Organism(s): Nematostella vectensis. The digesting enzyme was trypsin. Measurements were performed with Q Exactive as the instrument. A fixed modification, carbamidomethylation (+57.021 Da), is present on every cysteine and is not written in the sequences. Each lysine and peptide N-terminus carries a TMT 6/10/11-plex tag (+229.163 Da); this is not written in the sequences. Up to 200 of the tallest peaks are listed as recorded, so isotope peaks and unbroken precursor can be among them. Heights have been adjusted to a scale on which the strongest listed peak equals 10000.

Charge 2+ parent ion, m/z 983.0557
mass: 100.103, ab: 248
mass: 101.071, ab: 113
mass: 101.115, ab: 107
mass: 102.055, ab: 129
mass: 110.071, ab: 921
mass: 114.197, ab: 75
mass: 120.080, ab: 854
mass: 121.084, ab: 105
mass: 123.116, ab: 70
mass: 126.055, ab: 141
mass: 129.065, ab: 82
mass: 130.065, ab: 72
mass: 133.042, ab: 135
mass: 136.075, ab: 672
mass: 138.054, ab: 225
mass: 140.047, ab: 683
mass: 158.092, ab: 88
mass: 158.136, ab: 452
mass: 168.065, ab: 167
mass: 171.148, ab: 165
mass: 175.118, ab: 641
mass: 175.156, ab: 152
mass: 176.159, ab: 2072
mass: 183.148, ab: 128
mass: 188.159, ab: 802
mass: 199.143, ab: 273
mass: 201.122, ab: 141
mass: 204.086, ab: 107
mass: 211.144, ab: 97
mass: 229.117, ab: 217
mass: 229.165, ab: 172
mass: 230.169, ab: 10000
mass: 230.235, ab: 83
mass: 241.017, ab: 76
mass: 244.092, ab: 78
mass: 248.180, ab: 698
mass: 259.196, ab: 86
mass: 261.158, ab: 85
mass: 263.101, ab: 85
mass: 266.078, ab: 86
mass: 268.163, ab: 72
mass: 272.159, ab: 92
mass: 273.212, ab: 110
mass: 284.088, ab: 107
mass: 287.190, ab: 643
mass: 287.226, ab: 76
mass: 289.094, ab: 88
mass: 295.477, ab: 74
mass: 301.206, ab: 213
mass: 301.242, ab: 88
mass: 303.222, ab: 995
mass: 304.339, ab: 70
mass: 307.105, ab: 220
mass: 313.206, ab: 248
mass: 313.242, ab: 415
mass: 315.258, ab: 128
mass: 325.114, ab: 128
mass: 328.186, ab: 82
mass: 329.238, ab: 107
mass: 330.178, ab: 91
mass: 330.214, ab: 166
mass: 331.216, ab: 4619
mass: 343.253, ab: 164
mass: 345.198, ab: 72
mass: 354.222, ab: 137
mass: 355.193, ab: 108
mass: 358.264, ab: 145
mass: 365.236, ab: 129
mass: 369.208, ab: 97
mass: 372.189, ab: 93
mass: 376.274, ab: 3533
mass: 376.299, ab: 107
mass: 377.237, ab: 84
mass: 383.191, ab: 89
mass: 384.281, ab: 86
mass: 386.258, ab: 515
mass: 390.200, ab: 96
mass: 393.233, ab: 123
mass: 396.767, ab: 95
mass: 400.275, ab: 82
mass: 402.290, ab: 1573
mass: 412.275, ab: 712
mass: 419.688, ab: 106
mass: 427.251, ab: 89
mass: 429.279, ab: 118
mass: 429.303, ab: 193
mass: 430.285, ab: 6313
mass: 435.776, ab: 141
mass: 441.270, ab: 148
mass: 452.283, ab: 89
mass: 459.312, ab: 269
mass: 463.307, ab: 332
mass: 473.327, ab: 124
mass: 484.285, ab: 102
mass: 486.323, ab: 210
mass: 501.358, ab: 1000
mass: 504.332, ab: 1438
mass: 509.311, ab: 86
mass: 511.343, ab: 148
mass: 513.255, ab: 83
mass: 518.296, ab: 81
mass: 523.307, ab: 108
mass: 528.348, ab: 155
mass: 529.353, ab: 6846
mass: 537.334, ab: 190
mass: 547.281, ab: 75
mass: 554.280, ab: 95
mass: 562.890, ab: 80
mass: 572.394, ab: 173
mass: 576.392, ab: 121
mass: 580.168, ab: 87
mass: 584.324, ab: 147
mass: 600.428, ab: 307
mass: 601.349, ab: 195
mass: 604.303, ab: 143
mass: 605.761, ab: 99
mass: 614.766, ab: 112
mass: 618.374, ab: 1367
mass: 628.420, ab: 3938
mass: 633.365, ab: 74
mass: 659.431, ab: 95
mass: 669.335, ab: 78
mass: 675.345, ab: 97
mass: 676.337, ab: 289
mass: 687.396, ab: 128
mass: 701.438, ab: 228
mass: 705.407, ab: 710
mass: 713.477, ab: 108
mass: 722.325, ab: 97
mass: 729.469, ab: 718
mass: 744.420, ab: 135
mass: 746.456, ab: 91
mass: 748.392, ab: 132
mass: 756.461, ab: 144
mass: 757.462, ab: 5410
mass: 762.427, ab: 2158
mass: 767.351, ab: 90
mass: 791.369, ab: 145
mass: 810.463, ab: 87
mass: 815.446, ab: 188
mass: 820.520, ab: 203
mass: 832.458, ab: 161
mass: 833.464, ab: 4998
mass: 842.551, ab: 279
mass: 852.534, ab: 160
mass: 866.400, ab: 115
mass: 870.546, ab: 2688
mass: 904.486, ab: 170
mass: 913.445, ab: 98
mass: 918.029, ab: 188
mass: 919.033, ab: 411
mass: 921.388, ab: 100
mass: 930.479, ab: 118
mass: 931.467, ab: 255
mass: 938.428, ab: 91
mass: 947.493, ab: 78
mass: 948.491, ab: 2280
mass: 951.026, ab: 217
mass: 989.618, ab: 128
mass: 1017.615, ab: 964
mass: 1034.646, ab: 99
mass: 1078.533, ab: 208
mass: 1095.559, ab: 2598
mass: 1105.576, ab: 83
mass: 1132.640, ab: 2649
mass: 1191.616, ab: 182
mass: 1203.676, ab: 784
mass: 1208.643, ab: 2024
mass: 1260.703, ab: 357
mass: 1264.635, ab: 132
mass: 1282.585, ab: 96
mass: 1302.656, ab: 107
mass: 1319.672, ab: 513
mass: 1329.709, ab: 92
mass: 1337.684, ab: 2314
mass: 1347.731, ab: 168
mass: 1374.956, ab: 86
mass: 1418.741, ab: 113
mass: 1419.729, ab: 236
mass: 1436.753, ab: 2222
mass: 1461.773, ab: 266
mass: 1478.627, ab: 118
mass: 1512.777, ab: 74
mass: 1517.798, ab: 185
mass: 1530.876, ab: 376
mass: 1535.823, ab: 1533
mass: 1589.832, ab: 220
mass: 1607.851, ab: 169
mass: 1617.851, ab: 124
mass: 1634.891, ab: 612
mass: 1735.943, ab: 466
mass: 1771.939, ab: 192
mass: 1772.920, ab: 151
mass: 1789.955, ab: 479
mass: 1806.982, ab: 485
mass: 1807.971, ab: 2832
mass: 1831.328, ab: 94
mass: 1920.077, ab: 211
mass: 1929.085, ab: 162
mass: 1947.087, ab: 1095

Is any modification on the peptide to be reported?
No modifications to list.

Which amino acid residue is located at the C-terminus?
K, that is, lysine.

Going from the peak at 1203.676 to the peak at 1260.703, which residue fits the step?
gap=57.027; residue=glycine (G); residue mass=57.021

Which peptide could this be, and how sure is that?
TVVVELFDAGSNQK 0.99

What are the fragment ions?
mz,ion
230.169,intact tag
529.353,b3
430.285,b2
757.462,b5
833.464,y6
331.216,b1
628.420,b4
376.274,y1
870.546,b6
1132.640,b8
1095.559,y8
1337.684,y10
948.491,y7
1436.753,y11
762.427,y5
1208.643,y9
402.290,a2
1535.823,y12
504.332,y2
618.374,y3
501.358,a3
303.222,a1
1017.615,b7
120.080,F immonium
1203.676,b9
729.469,a5
412.275,b2-H2O
705.407,y4
1634.891,y13
1319.672,y10-H2O
1260.703,b10
600.428,a4
842.551,a6
199.143,int(VV)
1461.773,b12
931.467,y7-NH3
1419.729,y11-NH3
1589.832,b13
229.117,int(VE)
486.323,y2-H2O
1078.533,y8-NH3
601.349,y3-NH3
1517.798,y12-H2O
1191.616,y9-NH3
1347.731,b11
171.148,int(VV-CO)
852.534,b6-H2O
441.270,int(VVEL)
511.343,b3-H2O
358.264,y1-H2O
201.122,int(VE-CO)
744.420,y5-H2O
102.055,E immonium
687.396,y4-H2O
989.618,a7
1617.851,y13-NH3
930.479,y7-H2O
101.071,Q immonium
1418.741,y11-H2O
121.084,F immonium isotope
390.200,int(ELF)
372.189,int(ELF-H2O)
1329.709,b11-H2O
427.251,int(VVVE)
263.101,int(FD)
261.158,int(LF)
129.065,int(AG)
328.186,int(VVE)
244.092,int(DAG)

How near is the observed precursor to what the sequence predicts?
Theory gives m/z 983.0565; the error is then -0.8 ppm.